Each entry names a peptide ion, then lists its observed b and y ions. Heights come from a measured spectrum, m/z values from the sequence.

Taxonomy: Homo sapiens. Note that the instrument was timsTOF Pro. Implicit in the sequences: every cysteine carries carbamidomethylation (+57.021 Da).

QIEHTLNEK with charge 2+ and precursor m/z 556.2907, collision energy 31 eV
276.1554(48) = y2+
371.1925(39) = b3+
604.3301(45) = y5+
609.2991(15) = b5+
741.3890(100) = y6+
836.4261(15) = b7+
870.4316(29) = y7+
983.5156(16) = y8+

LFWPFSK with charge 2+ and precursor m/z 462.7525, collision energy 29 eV
234.1448(61) = y2+
261.1598(86) = b2+
381.2133(90) = y3+
478.2660(100) = y4+
664.3453(82) = y5+
811.4138(30) = y6+

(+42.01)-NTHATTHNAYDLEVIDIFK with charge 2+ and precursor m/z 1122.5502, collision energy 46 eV
466.2045(84) = b4+
522.2922(49) = y4+
567.2521(32) = b5+
635.3763(52) = y5+
734.4447(49) = y6+
805.3588(24) = b7+
919.4017(54) = b8+
1091.5983(100) = y9+

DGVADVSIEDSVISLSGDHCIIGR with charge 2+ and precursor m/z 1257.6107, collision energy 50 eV
343.1612(41) = b4+
458.3085(100) = y4+
557.2566(59) = b6+
644.2886(38) = b7+
1127.5626(68) = y10+
1214.5946(49) = y11+
1513.7792(35) = y14+

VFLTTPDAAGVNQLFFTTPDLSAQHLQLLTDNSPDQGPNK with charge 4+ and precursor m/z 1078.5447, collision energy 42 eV
261.1557(69) = y2+
461.2758(100) = b4+
562.3235(38) = b5+
699.8466(75) = y13++
842.4003(45) = y8+
916.4775(61) = b9+
973.4989(29) = b10+
1088.5532(54) = y20++
1186.6102(27) = b12+
1194.5931(63) = y22++
1314.6688(31) = b13+

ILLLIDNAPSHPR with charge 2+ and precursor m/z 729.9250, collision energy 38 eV
227.1754(61) = b2+
272.1717(83) = y2+
340.2595(95) = b3+
409.2306(45) = y3+
453.3435(27) = b4+
496.2627(17) = y4+
566.4276(35) = b5+
593.3154(100) = y5+
664.3525(31) = y6+
681.4545(17) = b6+
778.3954(65) = y7+
866.5346(33) = b8+
893.4224(68) = y8+
1006.5065(42) = y9+
1119.5906(37) = y10+
1232.6746(12) = y11+

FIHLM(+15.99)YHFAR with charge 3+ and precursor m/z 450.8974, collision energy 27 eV
246.1561(41) = y2+
393.2245(100) = y3+
398.2187(35) = b3+
420.6947(37) = y6++
477.2367(22) = y7++
530.2834(39) = y4+
545.7662(49) = y8++
658.3381(26) = b5+
693.3467(34) = y5+
840.3821(34) = y6+
953.4662(25) = y7+

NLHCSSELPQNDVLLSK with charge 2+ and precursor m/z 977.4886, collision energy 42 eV
234.1448(98) = y2+
347.2289(73) = y3+
365.1932(83) = b3+
460.3130(81) = y4+
525.2238(12) = b4+
559.3813(79) = y5+
612.2559(29) = b5+
674.4083(54) = y6+
699.2879(14) = b6+
788.4512(53) = y7+
828.3305(78) = b7+
916.5098(12) = y8+
941.4146(68) = b8+
1013.5626(100) = y9+
1038.4673(25) = b9+
1126.6466(51) = y10+
1255.6892(56) = y11+
1429.7533(29) = y13+
1589.7839(57) = y14+
1607.7483(15) = b14+

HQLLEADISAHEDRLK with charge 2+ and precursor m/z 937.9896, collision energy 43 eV
266.1248(39) = b2+
379.2088(68) = b3+
416.2980(59) = y3+
531.3250(95) = y4+
621.3355(100) = b5+
660.3675(82) = y5+
692.3726(33) = b6+
807.3995(55) = b7+
868.4636(83) = y7+
1068.5796(37) = y9+

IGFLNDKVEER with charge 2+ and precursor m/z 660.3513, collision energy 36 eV
318.1812(56) = b3+
433.2041(54) = y3+
532.2725(58) = y4+
545.3082(52) = b5+
660.3351(81) = b6+
660.3675(100) = y5+
775.3945(38) = y6+
889.4374(44) = y7+
1002.5214(10) = y8+
1016.5411(22) = b9+
1206.6113(10) = y10+

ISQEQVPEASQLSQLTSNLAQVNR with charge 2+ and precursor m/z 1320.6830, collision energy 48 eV
388.2303(71) = y3+
458.2245(16) = b4+
516.2889(56) = y4+
586.2831(33) = b5+
587.3260(34) = y5+
685.3515(100) = b6+
700.4100(78) = y6+
782.4043(29) = b7+
814.4530(63) = y7+
901.4850(40) = y8+
1002.5327(46) = y9+
1115.6167(37) = y10+
1310.6587(19) = b12+
1330.7074(19) = y12+
1658.8821(17) = y15+

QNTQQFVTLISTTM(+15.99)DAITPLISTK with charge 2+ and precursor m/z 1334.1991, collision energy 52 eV
248.1605(43) = y2+
335.1925(72) = y3+
448.2766(84) = y4+
472.2150(67) = b4+
561.3607(100) = y5+
600.2736(84) = b5+
658.4134(87) = y6+
747.3420(67) = b6+
759.4611(77) = y7+
846.4105(65) = b7+
872.5452(35) = y8+
943.5823(61) = y9+
1060.5422(39) = b9+
1173.6262(48) = b10+
1260.6583(16) = b11+
1306.6923(35) = y12+
1494.7720(51) = y14+
1607.8561(35) = y15+

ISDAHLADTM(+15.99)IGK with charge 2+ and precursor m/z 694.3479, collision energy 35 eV
316.1503(47) = b3+
317.2183(40) = y3+
387.1874(36) = b4+
464.2537(36) = y4+
524.2463(32) = b5+
565.3014(29) = y5+
637.3304(44) = b6+
680.3284(28) = y6+
708.3675(36) = b7+
751.3655(100) = y7+
823.3945(27) = b8+
864.4495(44) = y8+
924.4421(14) = b9+
1001.5084(18) = y9+
1071.4775(38) = b10+